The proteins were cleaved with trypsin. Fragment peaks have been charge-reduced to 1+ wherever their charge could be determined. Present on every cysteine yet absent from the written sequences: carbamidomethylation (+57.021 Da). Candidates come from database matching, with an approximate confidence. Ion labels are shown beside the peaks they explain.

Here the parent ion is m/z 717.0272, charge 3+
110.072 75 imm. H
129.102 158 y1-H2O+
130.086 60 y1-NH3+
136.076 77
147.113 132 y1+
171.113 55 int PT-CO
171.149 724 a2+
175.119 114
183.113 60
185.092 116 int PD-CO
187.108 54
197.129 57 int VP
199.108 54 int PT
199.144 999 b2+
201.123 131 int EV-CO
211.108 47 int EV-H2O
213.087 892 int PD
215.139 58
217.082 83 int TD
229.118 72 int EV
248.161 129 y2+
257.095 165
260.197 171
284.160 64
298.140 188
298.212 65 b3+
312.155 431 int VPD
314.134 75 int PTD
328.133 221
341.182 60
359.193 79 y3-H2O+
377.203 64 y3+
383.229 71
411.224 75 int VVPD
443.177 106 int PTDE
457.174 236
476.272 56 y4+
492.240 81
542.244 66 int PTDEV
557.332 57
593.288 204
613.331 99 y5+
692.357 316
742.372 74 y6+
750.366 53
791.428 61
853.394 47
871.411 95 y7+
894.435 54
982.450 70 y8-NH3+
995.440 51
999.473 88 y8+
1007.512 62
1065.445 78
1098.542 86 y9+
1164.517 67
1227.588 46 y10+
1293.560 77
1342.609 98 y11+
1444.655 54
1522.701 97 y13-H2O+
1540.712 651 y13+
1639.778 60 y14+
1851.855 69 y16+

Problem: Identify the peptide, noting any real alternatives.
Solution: VVVPDVPTDEVQEEHVETK
How sure: 99%